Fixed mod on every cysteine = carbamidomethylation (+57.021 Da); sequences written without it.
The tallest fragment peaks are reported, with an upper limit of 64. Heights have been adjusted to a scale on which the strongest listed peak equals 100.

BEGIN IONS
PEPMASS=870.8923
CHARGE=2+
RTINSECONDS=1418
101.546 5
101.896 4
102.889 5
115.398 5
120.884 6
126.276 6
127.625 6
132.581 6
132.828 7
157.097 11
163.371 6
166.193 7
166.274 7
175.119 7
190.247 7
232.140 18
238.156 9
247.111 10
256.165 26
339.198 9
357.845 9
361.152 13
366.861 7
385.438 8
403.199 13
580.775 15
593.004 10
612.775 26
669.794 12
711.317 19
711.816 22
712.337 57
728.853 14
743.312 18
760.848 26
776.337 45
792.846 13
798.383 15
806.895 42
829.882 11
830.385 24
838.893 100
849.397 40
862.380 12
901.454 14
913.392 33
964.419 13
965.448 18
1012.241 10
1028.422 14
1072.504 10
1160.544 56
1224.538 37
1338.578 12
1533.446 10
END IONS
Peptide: GVVM[+15.9949]NPVDHPM[+15.9949]GGGEGR
Match probability: 0.99
Not ruled out: -
Modifications: oxidation on M4 and oxidation on M11; Molecular formula: C70H113N23O25S2; Calculated monoisotopic mass: 1739.7719 Da; Explained intensity: 73%; Bonds covered: 9 of 16; Protein match: Large ribosomal subunit protein uL2 (rplB, A0A0S3UJG9); Position in protein: 222-238; Taxon: Prevotella intermedia; Precursor neutral mass: 1739.770 Da; Order taken from the database: G1-V2, P6-V7, P10-E15
Fragment annotation: b2+ at 157.097, y1+ at 175.119, y2+ at 232.140, b3-H2O+ at 238.156, b3+ at 256.165, internal-VM[+15.9949]N at 361.152, b4+ at 403.199, y12-CH4SO++ at 580.775, y12++ at 612.775, y13++ at 669.794, y14-CH4SO++ at 711.317, y14-CH4SO++ isotope at 711.816, y8-CH4SO+ at 712.337, y14++ at 743.312, y15-CH4SO++ at 760.848, y8+ at 776.337, y15++ at 792.846, prec-CH4SO++ at 838.893, y9-CH4SO+ at 849.397, prec-NH3++ at 862.380, b9-CH4SO+ at 901.454, y9+ at 913.392, y10-CH4SO+ at 964.419, b9+ at 965.448, y10+ at 1028.422, y12-CH4SO+ at 1160.544, y12+ at 1224.538, y13+ at 1338.578

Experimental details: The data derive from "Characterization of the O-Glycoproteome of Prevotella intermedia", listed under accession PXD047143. Derived from Prevotella intermedia ATCC 25611 = DSM 20706. The protease here was trypsin. Recorded on Orbitrap Fusion Lumos.